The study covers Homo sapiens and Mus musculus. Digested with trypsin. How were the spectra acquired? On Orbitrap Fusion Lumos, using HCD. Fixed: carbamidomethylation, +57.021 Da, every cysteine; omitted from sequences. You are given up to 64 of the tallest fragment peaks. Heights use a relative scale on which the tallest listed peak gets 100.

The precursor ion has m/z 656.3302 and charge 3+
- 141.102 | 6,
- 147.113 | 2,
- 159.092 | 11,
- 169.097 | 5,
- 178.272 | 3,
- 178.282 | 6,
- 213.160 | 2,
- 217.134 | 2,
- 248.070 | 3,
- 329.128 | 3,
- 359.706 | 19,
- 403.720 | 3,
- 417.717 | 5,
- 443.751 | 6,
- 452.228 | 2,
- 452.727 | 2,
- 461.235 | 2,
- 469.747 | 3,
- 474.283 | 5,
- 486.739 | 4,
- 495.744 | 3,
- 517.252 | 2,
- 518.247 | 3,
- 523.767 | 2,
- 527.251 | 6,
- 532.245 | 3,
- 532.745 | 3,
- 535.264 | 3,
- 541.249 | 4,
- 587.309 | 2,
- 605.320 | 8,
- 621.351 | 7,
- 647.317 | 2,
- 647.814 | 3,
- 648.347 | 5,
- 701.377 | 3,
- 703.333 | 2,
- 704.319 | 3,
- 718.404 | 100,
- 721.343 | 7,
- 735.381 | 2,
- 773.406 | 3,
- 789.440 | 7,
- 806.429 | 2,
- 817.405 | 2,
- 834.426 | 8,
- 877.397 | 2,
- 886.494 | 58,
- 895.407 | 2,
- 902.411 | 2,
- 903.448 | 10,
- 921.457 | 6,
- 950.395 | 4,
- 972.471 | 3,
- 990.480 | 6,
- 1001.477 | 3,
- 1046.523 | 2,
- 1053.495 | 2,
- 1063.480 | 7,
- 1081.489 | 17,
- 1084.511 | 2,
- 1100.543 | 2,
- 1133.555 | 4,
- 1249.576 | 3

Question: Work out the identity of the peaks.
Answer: y5 718.40, y7 886.49, y5 2+ 359.71, b9 1081.49, W immonium 159.09, b8-H2O 903.45, b7 834.43, y6 789.44, b9-H2O 1063.48, y4 621.35, b6 721.34, b8 921.46, y7 2+ 443.75, int. PA-CO 141.10, int. PNHSVL 648.35, int. PA 169.10, y3 474.28, b7 2+ 417.72, y9 1133.56, b9 2+ 541.25, int. CPA 329.13, b6-NH3 704.32, b11 1249.58, b9-H2O 2+ isotope 532.75, y5-NH3 701.38, int. PNHSV 535.26, b9-H2O 2+ 532.25, int. SC 248.07, y8 1046.52, y8 2+ 523.77, int. VL 213.16, b6-H2O 703.33, a7 806.43, b8 2+ 461.24, a9 1053.50, b7-NH3 817.41, int. PFWR 587.31, b8-H2O 2+ isotope 452.73, b8-H2O 2+ 452.23

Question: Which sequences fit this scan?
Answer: WPNHSVLSCPAPFWRI
Confidence in the match: 0.99
Alternatives: nothing close

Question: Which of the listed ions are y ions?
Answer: y3, y4, y5, y6, y7, y8 and y9.